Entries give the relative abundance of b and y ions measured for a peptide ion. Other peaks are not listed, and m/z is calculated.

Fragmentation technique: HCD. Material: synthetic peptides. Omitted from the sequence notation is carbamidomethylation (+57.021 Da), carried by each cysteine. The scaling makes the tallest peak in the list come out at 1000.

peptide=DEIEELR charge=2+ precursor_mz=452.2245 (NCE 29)
> 175.119 | 130 y1
> 245.077 | 610 b2
> 288.203 | 290 y2
> 330.190 | 50 y5^2
> 358.161 | 20 b3
> 417.246 | 280 y3
> 546.288 | 990 y4
> 659.372 | 1000 y5

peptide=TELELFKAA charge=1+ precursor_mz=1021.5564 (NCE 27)
> 231.098 | 140 b2
> 289.187 | 330 y3
> 344.182 | 190 b3
> 436.255 | 320 y4
> 473.224 | 650 b4
> 549.340 | 160 y5
> 586.308 | 570 b5
> 678.382 | 60 y6
> 733.377 | 450 b6
> 791.466 | 120 y7
> 861.472 | 160 b7
> 932.509 | 1000 b8

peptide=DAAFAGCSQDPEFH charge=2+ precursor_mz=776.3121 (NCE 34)
> 156.077 | 440 y1
> 187.071 | 950 b2
> 258.108 | 1000 b3
> 303.145 | 430 y2
> 405.177 | 170 b4
> 432.188 | 60 y3
> 476.214 | 50 b5
> 510.198 | 20 y8^2
> 529.241 | 1000 y4
> 533.235 | 20 b6
> 644.267 | 140 y5
> 772.326 | 30 y6
> 859.358 | 140 y7
> 1019.389 | 50 y8
> 1076.410 | 260 y9
> 1147.447 | 190 y10
> 1294.516 | 40 y11

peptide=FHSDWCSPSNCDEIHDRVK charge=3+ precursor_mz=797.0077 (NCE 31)
> 147.113 | 110 y1
> 285.135 | 1000 b2
> 372.167 | 100 b3
> 402.282 | 190 y3
> 487.194 | 60 b4
> 517.309 | 130 y4
> 654.368 | 200 y5
> 673.273 | 30 b5
> 735.344 | 220 y12^2
> 767.452 | 40 y6
> 778.860 | 160 y13^2
> 833.304 | 40 b6
> 858.875 | 150 y14^2
> 896.495 | 40 y7
> 920.336 | 40 b7
> 951.915 | 120 y15^2
> 1009.428 | 150 y16^2
> 1052.944 | 470 y17^2
> 1171.552 | 50 y9
> 1469.680 | 40 y12

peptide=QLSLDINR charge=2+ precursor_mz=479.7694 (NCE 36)
> 175.119 | 270 y1
> 242.150 | 60 b2
> 289.162 | 150 y2
> 329.182 | 20 b3
> 402.246 | 760 y3
> 517.273 | 820 y4
> 630.357 | 250 y5
> 717.389 | 1000 y6
> 830.473 | 90 y7

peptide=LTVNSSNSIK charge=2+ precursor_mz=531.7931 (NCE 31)
> 147.113 | 70 y1
> 215.139 | 450 b2
> 260.197 | 30 y2
> 347.229 | 60 y3
> 375.193 | 10 y7^2
> 424.727 | 50 y8^2
> 461.272 | 40 y4
> 475.251 | 20 y9^2
> 548.304 | 120 y5
> 635.336 | 350 y6
> 749.379 | 1000 y7
> 848.447 | 970 y8
> 949.495 | 350 y9

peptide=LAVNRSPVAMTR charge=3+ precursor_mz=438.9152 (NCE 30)
> 175.119 | 80 y1
> 185.128 | 160 b2
> 276.167 | 30 y2
> 321.190 | 10 b6^2
> 369.716 | 10 b7^2
> 407.207 | 60 y3
> 459.253 | 20 y8^2
> 478.244 | 230 y4
> 516.274 | 220 y9^2
> 565.809 | 1000 y10^2
> 577.313 | 40 y5
> 601.327 | 950 y11^2
> 641.373 | 40 b6
> 674.365 | 80 y6
> 761.397 | 60 y7

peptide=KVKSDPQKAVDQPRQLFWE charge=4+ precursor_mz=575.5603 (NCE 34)
> 148.060 | 1000 y1
> 228.171 | 90 b2
> 279.666 | 10 b5^2
> 328.192 | 20 b6^2
> 334.140 | 350 y2
> 356.266 | 50 b3
> 392.222 | 20 b7^2
> 443.298 | 10 b4
> 456.269 | 90 b8^2
> 481.208 | 10 y3
> 491.788 | 150 b9^2
> 526.630 | 30 b14^3
> 541.322 | 130 b10^2
> 558.325 | 490 b5
> 569.316 | 250 b15^3
> 598.835 | 90 b11^2
> 607.011 | 480 b16^3
> 656.034 | 210 b17^3
> 662.865 | 50 b12^2
> 718.060 | 20 b18^3
> 724.380 | 80 y18^3
> 783.436 | 90 b7
> 789.442 | 30 b14^2
> 853.471 | 60 b15^2
> 910.013 | 250 b16^2
> 911.531 | 50 b8
> 983.547 | 240 b17^2
> 1196.663 | 20 b11

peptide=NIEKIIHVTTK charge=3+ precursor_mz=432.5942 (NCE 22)
> 147.113 | 70 y1
> 228.134 | 190 b2
> 248.160 | 20 y2
> 293.171 | 80 y5^2
> 349.208 | 70 y3
> 349.713 | 40 y6^2
> 357.177 | 30 b3
> 406.255 | 100 y7^2
> 424.753 | 120 b7^2
> 448.277 | 130 y4
> 470.303 | 150 y8^2
> 474.287 | 10 b8^2
> 524.811 | 20 b9^2
> 534.824 | 1000 y9^2
> 575.335 | 60 b10^2
> 585.336 | 130 y5
> 591.366 | 210 y10^2
> 598.356 | 50 b5
> 698.420 | 60 y6
> 711.440 | 30 b6
> 811.504 | 60 y7